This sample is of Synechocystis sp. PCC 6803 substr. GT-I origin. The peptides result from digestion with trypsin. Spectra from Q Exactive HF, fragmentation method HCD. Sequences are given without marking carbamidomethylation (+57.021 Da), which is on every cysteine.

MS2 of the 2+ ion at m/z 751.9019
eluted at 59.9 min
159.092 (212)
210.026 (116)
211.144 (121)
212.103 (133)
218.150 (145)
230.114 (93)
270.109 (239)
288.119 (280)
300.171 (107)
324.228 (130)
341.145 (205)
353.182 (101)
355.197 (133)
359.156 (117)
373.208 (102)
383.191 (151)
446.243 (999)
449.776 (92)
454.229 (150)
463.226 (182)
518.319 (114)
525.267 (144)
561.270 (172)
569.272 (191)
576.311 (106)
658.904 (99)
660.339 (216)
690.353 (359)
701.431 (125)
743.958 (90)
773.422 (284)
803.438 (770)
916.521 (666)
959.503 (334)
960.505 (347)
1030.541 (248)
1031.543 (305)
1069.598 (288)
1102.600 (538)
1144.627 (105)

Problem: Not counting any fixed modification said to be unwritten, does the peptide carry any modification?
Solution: Negative.

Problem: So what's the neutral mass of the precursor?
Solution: The m/z less the proton mass (1.00728), all multiplied by 2, is 1501.789 Da.

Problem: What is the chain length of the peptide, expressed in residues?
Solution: Residues: 13.

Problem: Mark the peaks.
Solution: 463.226: y4, 576.311: y5, 690.353: y6, 803.438: y7, 916.521: y8, 1102.600: y9, 288.119: b3, 270.109: b3-H2O, 383.191: b4-H2O, 569.272: b5-H2O, 159.092: imm(W)

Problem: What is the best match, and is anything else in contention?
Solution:
  EGTLWILNLSNSR - 99%

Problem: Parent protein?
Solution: Slr1301 protein (slr1301, P72839), residues 53 to 65.

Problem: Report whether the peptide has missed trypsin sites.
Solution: Missed cleavages: none.

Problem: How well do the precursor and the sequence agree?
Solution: Theoretical m/z = 751.9017, thus error = +0.2 ppm.

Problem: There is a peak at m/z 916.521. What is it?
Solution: Ion y8 is the peak at m/z 916.521: the last 8 residues (ILNLSNSR), charge 1+.